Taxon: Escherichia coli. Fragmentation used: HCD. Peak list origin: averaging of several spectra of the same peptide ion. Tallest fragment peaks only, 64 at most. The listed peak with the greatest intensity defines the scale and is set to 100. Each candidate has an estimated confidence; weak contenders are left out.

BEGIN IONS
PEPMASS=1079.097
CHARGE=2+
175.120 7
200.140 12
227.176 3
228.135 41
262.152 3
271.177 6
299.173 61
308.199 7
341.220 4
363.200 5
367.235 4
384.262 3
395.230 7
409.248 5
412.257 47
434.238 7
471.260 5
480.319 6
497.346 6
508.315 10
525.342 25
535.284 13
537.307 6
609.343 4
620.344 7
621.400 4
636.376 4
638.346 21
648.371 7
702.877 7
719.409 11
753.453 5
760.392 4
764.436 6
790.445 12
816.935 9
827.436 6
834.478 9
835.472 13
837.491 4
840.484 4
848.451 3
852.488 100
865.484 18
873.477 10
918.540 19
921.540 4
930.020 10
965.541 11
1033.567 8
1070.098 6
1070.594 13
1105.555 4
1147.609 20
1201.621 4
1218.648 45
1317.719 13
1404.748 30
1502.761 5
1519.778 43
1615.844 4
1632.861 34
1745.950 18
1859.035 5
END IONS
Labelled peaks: y1 +R = 175.120; y2 +S = 262.152; y3 +T = 363.200; y4 +A = 434.238; y5 +T = 535.284; y6 +L = 648.371; y7 +A = 719.409; y8 +A = 790.445; y9 +K = 918.540; y10 +D = 1033.567; y11 +N = 1147.609; y12 +A = 1218.648; y13 +V = 1317.719; y14 +S = 1404.748; y14^2 = 702.877; y15 +D = 1519.778; y15^2 = 760.392; y16 +L = 1632.861; y16^2 = 816.935; y17 +L = 1745.950; y17^2 = 873.477; y18 +L = 1859.035; y18^2 = 930.020; y19^2 +A = 965.541; b2 +NL = 228.135; b3 +A = 299.173; b4 +L = 412.257; b5 +L = 525.342; b7 +LD = 753.453; b8 +S = 840.484; y12-NH3 = 1201.621; y15-NH3 = 1502.761; y16-NH3 = 1615.844; b4-NH3 = 395.230; b5-NH3 = 508.315; b6-NH3 = 621.400; b9-H2O = 921.540; a2 = 200.140; a3 = 271.177; a4 = 384.262; a5 = 497.346; parent-H2O^2 = 1070.098; parent-NH3^2 = 1070.594; internal LL = 227.176
Peptide: NLALLLDSVANDKAALTATSR (almost certain, 99%)
Elemental formula: C92H161N27O32 | Calculated monoisotopic mass: 2156.1801 Da | Order taken from the database: N1-L2